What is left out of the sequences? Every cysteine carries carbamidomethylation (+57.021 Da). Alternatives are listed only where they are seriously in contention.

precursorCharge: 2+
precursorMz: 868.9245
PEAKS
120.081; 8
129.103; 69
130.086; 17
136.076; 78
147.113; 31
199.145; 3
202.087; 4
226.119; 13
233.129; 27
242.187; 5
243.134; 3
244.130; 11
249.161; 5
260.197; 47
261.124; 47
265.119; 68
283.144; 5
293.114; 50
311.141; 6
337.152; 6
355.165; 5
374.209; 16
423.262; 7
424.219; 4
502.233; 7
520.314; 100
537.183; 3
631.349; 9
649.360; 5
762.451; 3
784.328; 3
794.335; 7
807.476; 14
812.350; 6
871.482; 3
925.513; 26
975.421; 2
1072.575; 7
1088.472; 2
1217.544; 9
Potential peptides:
- YEEDKFYLEPYLK (confidence 0.99)
Modified residues: none | Chemical formula: C84H117N15O25 | Calculated monoisotopic mass: 1735.8345 Da | Precursor error: -0.0 ppm | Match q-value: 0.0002 | From protein: Cytochrome b-c1 complex subunit 7 (Uqcrb, Q9D855) | Order taken from the database: Y1-E2, E3-D4
Annotation: 520.314 is y4 | 136.076 is immonium Y | 129.103 is y1-H2O | 265.119 is a2 | 293.114 is b2 | 260.197 is y2 | 261.124 is internal PY | 147.113 is y1 | 233.129 is internal PY-CO | 925.513 is y7 | 130.086 is y1-NH3 | 374.209 is internal PYL | 244.130 is internal DK | 1217.544 is b9 | 631.349 is y5-H2O | 120.081 is immonium F | 1072.575 is y8 | 794.335 is b6-H2O | 423.262 is y3 | 311.141 is internal FY | 812.350 is b6 | 649.360 is y5 | 242.187 is y2-H2O | 283.144 is internal FY-CO | 243.134 is internal LE | 762.451 is y6 | 537.183 is b4 | 975.421 is b7

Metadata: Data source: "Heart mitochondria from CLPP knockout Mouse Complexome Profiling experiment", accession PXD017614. Biological source: Mus musculus. Digestion: trypsin. Data were collected on Q Exactive. Peaks come from MaxQuant's processed lists, in which most multiply charged fragments are given as 1+.